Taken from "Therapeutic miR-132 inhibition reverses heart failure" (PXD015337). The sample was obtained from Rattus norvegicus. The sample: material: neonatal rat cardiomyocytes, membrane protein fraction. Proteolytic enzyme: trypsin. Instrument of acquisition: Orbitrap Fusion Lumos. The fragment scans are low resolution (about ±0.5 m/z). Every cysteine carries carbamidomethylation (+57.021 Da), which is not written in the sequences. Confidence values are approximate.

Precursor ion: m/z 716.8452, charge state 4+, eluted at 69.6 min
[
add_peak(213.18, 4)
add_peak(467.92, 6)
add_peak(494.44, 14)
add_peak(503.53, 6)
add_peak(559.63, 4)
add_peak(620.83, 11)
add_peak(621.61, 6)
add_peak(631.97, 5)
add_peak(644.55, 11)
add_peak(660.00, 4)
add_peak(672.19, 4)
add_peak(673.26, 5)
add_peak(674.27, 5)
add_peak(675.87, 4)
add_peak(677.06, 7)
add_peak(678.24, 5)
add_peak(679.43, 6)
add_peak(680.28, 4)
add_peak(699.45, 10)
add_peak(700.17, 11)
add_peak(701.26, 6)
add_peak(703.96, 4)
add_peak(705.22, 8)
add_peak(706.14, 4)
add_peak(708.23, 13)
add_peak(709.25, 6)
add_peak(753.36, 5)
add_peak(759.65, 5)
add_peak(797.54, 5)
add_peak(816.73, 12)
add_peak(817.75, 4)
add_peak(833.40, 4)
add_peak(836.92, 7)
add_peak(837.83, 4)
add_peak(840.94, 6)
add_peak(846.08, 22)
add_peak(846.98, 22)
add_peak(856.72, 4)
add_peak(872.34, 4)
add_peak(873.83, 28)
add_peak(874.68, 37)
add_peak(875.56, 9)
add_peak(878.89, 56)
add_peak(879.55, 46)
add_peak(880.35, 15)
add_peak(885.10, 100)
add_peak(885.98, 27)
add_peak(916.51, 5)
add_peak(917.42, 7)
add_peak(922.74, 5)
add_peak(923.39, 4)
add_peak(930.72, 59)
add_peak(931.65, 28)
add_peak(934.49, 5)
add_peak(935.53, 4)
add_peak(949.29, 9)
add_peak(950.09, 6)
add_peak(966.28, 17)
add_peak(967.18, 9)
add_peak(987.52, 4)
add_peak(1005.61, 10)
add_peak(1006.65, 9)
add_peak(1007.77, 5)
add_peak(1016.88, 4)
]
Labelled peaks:
885.10  y(22)+++
930.72  y(15)++
878.89  y(22)-H2O+++
873.83  y(14)++
966.28  y(16)++
816.73  y(13)++
644.55  y(16)+++
620.83  y(15)+++
1005.61  b(9)
917.42  b(8)-NH3
934.49  b(8)
833.40  b(7)
213.18  b(2)
987.52  b(9)-H2O
Plausible peptides:
- VIDFDENTALDDTEEESFRQLHLK, 0.90
Mods: none | Calculated monoisotopic mass: 2863.3512 Da | Error: +0.2 ppm | Bonds covered: 6 of 23 | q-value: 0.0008 | Taxon: Rattus norvegicus